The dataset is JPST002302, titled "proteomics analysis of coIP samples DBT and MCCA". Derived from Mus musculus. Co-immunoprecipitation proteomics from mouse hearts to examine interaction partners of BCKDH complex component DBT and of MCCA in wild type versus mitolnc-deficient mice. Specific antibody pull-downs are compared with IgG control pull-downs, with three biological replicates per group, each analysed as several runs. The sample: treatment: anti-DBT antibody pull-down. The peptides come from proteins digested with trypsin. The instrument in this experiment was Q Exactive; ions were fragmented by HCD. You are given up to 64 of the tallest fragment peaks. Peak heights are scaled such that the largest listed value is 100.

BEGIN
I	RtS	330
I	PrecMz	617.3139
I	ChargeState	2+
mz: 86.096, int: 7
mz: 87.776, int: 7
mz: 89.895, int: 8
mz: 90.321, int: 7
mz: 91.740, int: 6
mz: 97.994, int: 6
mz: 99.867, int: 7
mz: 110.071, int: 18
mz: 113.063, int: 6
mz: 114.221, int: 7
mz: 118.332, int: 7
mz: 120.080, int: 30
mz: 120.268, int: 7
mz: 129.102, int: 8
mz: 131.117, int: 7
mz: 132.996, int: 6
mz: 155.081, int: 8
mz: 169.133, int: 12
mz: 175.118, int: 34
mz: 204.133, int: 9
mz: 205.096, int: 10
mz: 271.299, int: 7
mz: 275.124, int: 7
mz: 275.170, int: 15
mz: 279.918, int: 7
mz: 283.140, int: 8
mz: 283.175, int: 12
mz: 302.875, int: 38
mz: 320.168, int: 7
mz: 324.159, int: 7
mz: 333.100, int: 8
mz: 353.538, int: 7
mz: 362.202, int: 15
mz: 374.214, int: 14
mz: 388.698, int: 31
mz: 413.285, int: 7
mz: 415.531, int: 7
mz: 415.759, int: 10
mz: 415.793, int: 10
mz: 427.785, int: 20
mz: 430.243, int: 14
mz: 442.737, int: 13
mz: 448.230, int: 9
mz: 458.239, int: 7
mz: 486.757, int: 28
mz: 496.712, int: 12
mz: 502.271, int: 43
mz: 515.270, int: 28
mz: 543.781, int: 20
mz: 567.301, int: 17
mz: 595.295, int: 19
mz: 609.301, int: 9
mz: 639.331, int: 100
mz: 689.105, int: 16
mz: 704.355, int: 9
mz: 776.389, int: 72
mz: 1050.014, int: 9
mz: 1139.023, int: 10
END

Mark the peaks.
175.118 [y_1+], 374.214 [y_3+], 502.271 [y_4+], 639.331 [y_5+], 320.168 [y_5++], 776.389 [y_6+], 388.698 [y_6++], 486.757 [y_8++], 515.270 [y_9++], 543.781 [y_10++], 205.096 [b_2+], 458.239 [b_5+], 595.295 [b_6+], 430.243 [a_5+], 567.301 [a_6+], 155.081 [int(GP)], 275.124 [int(HH)], 110.071 [immonium H], 120.080 [immonium F]

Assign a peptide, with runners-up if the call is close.
FGGPVHHQAQR
Assignment confidence: firm